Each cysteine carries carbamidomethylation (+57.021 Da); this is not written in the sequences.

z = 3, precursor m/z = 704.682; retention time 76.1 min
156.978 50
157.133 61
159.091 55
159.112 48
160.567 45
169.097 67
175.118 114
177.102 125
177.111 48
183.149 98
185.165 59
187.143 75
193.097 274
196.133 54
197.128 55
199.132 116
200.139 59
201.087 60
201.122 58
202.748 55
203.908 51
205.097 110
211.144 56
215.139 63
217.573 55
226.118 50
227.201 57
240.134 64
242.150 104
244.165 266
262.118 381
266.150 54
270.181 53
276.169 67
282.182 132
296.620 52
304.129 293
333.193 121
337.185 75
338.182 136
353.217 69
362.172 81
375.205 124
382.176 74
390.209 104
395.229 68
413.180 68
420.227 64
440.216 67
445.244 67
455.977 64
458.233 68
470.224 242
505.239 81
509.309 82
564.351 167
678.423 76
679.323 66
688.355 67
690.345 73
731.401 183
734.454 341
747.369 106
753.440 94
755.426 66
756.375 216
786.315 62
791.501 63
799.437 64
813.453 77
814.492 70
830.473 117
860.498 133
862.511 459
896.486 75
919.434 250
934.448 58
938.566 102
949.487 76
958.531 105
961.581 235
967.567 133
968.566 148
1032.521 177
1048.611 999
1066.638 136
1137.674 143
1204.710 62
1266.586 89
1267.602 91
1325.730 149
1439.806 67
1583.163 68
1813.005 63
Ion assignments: 187.14 -> a2, 197.13 -> b2-H2O, 215.14 -> b2, 244.17 -> y2, 362.17 -> b3, 375.21 -> y3, 690.35 -> b6, 747.37 -> b7, 756.38 -> y6, 919.43 -> y7, 1032.52 -> y8, 1266.59 -> y10
Plausible peptides:
1) ITM(+15.99)LSQGVSM(+15.99)LYSFFMPK - 99%
Matched intensity: 14%; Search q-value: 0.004; From protein: E1 ubiquitin-activating enzyme (Uba1, Q8T0L3); Protein positions: 1120-1137; Taxon: Drosophila melanogaster; Measured neutral mass: 2111.024 Da
Further peaks fit a co-eluting peptide: QYPPISLLQLQVLIDTNR [z=3] - 175.12 -> y1, 390.21 -> y3, 505.24 -> y4, 731.40 -> y6, 799.44 -> b7, 830.47 -> y7, 958.53 -> y8

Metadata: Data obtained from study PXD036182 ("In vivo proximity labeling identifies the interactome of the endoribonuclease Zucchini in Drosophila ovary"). Sample: Drosophila melanogaster. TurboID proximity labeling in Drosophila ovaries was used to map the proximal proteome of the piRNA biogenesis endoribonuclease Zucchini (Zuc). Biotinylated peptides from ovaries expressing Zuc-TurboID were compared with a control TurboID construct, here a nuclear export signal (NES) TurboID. The peptides come from proteins digested with trypsin. Peptides were fragmented with HCD and the spectra were recorded on Orbitrap Eclipse.